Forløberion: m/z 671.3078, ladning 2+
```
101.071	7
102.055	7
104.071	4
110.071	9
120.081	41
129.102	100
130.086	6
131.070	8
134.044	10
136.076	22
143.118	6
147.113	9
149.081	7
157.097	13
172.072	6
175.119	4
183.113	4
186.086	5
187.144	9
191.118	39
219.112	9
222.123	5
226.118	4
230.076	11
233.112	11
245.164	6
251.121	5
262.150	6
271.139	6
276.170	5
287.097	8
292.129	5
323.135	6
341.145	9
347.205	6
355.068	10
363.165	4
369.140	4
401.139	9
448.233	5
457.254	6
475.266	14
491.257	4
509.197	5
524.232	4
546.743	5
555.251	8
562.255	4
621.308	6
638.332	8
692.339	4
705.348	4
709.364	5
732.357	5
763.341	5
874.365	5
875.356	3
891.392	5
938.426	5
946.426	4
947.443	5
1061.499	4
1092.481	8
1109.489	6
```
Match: AFKQYANDNGVD
Confidence: near certain
Modifications: none | Elemental formula: C58H84N16O21 | Theoretical neutral mass: 1340.5997 Da | Precursor error: +1.0 ppm | Matched intensity: 44% | Backbone bonds with an ion: 8 of 11 | Protein: Immunoglobulin G-binding protein G (spg, P06654) | Protein positions: 325-336 | Species: Streptococcus sp. | Termini: one end was not made by the enzyme | Order not fixed by the main ion series: A1-F2, N7-D8, N9-G10
Labelled peaks: 101.071 Q immonium, 120.081 F immonium, 134.044 y(1), 136.076 Y immonium, 191.118 a(2), 219.112 b(2), 233.112 y(2), 271.139 internal NGV, 287.097 internal DNG, 347.205 b(3), 363.165 internal QYA, 401.139 internal NDNG, 457.254 b(4)-H2O, 475.266 b(4), 491.257 internal KQYA, 546.743 b(10)-NH3²⁺, 555.251 b(10)²⁺, 562.255 y(10)²⁺, 621.308 b(5)-NH3, 638.332 b(5), 692.339 b(6)-NH3, 709.364 b(6), 938.426 b(8), 1092.481 b(10)-NH3, 1109.489 b(10)

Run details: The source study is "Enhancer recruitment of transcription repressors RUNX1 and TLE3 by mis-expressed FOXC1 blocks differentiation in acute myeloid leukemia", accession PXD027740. Species: Homo sapiens. The protease here was trypsin. Data were collected with HCD fragmentation on Q Exactive.